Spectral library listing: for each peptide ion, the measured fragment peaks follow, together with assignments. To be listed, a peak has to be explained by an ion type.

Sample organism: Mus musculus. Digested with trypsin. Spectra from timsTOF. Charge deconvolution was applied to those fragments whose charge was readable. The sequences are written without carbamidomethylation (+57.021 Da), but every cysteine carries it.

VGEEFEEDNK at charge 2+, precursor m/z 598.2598
84.045 40 immonium E-H2O
84.082 75 immonium K-NH3
87.056 10 immonium N
102.055 40 immonium E
120.081 49 immonium F
129.103 100 a2
130.087 18 y1-NH3
147.113 39 y1
157.097 19 b2
261.156 19 y2
634.267 9 y5
691.299 22 b6
781.339 13 y6
1096.441 21 y9
Confidence: 0.99